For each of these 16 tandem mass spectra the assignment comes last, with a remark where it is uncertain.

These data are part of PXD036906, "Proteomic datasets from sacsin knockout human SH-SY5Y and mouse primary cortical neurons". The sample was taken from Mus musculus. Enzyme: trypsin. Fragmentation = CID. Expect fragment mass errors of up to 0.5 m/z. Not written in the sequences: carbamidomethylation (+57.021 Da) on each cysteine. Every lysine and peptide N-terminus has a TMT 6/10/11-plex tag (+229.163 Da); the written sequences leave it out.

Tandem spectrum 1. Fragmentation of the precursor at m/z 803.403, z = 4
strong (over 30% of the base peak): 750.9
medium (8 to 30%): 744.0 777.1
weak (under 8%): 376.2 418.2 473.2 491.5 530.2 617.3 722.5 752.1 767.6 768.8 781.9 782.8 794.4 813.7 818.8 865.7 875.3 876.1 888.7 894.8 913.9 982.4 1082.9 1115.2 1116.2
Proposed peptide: none found

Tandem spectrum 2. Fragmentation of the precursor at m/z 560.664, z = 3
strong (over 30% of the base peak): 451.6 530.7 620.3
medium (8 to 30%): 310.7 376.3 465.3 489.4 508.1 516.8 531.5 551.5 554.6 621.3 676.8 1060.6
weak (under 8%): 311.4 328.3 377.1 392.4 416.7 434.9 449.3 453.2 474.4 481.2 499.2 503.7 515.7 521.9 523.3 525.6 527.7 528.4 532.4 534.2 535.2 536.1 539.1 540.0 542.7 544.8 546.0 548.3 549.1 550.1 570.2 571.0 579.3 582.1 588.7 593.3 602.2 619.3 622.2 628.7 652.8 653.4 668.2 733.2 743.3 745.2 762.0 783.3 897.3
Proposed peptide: FY[+79.9663]IDVKK, 0.25
Fragment matches: 530.7 = y5(2+), 620.3 = b2, 310.7 = b2(2+) or y4-H2O(3+), 1060.6 = y5, 376.3 = y1, 554.6 = precursor-H2O(3+), 465.3 = b5-H2O(2+) or y4-H2O(2+), 621.3 = b2+i

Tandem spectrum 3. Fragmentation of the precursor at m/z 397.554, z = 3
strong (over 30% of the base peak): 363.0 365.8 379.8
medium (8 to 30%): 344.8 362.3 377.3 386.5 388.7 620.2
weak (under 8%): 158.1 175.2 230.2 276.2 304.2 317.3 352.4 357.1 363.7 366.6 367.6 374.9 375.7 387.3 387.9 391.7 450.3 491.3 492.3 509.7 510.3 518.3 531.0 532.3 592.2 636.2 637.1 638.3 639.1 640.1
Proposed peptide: none found

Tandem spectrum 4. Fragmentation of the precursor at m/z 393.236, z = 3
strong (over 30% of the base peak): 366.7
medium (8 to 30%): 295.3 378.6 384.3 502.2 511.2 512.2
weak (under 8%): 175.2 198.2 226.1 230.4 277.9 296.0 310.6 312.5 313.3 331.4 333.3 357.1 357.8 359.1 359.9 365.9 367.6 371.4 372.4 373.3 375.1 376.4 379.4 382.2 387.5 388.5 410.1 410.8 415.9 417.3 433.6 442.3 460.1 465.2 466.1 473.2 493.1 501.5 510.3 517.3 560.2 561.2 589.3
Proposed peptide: unassigned

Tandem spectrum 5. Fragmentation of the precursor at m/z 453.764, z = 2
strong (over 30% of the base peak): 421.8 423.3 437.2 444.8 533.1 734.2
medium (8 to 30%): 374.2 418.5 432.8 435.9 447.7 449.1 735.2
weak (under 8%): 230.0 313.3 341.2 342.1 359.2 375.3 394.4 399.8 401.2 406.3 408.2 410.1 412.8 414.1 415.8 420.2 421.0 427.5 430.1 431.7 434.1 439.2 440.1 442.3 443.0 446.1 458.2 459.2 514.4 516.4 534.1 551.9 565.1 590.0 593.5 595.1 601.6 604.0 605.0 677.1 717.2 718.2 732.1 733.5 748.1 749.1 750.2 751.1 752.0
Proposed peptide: unassigned

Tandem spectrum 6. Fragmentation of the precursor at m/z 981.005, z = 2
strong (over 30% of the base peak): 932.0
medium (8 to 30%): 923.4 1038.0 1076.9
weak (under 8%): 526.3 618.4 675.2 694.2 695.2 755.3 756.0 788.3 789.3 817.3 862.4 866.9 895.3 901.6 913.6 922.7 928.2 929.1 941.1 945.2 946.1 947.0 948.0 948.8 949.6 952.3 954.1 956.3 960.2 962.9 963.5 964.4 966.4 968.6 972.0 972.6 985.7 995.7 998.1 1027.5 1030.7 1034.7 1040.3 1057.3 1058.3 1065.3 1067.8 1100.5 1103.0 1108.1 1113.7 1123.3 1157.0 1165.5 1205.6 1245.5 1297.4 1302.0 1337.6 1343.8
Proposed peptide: NLS[+79.9663]FNITEDELK, 0.25
Fragment matches: 932.0 = precursor-H3PO4(2+), 1076.9 = y7, 972.0 = precursor-H2O(2+), 963.5 = y6, 618.4 = y3, 1337.6 = y9, 526.3 = b3-H3PO4

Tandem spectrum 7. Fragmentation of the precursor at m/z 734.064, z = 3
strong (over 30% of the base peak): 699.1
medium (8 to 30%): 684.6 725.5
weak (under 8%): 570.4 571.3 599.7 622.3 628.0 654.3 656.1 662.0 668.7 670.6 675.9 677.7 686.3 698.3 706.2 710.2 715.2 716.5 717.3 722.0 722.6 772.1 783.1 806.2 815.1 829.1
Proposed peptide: unidentified

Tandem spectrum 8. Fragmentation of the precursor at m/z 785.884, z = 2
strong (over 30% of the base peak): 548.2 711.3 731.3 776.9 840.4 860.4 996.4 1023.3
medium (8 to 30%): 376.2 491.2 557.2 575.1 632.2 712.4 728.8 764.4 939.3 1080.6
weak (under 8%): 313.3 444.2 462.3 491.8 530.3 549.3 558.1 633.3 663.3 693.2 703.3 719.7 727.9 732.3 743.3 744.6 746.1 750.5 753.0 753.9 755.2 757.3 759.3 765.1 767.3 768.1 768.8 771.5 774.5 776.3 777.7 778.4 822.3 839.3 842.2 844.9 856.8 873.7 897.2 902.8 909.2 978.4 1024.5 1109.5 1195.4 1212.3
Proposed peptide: no peptide assigned

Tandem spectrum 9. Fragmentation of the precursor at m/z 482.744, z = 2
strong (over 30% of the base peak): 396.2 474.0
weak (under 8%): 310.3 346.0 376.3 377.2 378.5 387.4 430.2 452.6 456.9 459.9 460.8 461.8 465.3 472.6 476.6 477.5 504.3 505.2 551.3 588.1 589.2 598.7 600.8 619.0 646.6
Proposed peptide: unidentified

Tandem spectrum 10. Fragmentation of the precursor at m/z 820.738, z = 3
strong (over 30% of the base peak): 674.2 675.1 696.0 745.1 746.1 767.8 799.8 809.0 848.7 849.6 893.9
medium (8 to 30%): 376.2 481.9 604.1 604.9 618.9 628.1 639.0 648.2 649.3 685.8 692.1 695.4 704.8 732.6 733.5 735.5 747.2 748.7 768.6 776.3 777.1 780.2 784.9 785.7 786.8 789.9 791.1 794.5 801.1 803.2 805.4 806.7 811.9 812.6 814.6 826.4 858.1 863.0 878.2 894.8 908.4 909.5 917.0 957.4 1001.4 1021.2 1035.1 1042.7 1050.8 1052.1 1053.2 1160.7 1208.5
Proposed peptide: no reliable match

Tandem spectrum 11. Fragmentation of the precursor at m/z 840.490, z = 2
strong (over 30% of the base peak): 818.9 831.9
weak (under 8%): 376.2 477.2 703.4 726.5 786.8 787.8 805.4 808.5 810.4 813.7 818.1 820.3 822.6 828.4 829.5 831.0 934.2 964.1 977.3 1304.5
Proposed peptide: no reliable match

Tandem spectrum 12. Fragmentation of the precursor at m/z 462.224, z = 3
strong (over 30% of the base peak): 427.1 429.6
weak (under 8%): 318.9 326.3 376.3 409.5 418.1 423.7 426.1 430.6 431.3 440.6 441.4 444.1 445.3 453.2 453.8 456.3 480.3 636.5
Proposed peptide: HAS[+79.9663]EPQPGPR, 0.25
Fragment matches: 429.6 = precursor-H3PO4(3+), 456.3 = precursor-H2O(3+), 431.3 = b6-H3PO4(2+), 426.1 = y4, 326.3 = y6(2+)

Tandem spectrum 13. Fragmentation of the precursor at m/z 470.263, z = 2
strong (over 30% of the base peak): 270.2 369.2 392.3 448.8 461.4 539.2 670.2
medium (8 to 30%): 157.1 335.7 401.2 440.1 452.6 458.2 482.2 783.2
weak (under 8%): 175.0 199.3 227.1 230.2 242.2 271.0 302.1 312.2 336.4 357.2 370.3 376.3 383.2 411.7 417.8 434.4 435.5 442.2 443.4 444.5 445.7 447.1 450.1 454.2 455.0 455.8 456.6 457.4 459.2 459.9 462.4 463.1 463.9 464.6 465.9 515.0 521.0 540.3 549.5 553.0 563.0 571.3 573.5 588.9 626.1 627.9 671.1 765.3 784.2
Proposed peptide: no peptide assigned

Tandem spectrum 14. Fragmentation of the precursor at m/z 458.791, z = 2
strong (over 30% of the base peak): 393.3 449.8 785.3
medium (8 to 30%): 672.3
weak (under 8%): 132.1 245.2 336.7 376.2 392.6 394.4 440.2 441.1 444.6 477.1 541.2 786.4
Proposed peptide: no reliable match

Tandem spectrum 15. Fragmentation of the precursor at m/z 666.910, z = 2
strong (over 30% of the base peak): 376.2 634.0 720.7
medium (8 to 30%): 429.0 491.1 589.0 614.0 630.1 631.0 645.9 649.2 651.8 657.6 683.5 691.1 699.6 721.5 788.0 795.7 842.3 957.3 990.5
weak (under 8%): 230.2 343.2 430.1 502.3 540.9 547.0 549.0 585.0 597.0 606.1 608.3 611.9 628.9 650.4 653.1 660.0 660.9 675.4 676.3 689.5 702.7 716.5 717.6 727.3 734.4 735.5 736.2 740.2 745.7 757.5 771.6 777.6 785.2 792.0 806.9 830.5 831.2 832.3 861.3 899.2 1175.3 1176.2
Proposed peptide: ISALLDDK, 0.85
PTMs: only the fixed ones; Matched intensity: 24%; Bond coverage: 5 of 7; Protein: Protein phosphatase 1 regulatory subunit 12B (Ppp1r12b, Q8BG95)
Fragment matches: 376.2 = y1, 957.3 = b7, 990.5 = y7, 842.3 = b6, 491.1 = y2, 589.0 = y3-NH3, 657.6 = precursor-H2O(2+), 614.0 = b4, 606.1 = y3, 343.2 = b1, 727.3 = b5

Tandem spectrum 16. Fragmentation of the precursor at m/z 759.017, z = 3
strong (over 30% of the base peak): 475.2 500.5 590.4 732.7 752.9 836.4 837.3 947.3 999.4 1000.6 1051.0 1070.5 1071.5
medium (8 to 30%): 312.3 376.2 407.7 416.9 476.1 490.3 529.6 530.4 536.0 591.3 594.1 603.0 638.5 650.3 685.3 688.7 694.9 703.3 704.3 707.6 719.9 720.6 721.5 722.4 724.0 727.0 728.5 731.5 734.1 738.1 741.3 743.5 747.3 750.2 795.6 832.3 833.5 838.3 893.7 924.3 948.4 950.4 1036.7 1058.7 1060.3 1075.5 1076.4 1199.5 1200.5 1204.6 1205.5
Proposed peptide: not identified